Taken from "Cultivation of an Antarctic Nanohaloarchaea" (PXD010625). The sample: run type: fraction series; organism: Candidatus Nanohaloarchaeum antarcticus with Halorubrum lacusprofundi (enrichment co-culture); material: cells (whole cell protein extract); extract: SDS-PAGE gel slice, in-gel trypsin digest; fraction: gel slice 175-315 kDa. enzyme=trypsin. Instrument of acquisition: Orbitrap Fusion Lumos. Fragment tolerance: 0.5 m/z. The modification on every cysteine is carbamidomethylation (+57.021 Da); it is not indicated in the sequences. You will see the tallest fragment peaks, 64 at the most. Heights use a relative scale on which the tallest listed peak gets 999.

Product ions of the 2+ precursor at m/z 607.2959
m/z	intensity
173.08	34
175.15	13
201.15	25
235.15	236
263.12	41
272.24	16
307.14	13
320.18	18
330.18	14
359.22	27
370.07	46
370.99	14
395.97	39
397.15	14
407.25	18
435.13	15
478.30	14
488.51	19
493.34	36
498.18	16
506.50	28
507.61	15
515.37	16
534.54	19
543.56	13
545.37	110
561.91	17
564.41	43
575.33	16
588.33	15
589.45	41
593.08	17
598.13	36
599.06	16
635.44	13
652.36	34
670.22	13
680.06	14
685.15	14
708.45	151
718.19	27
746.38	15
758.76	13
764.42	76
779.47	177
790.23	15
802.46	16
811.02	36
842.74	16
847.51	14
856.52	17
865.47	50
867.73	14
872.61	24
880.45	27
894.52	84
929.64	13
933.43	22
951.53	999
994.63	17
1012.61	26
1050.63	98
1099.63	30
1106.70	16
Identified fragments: 359.22: y3 +LAR; 545.37: y5 +GE; 708.45: y6 +Y; 779.47: y7 +A; 894.52: y8 +D; 951.53: y9 +G; 1050.63: y10 +V; 263.12: b2 +YV; 933.43: y9-H2O; 652.36: b6-NH3; 235.15: a2
Shortlist:
#1 YVGDAYGELAR (very high, 99%)
Modifications: none | Precursor mass error: -0.2 ppm | Explained intensity: 63%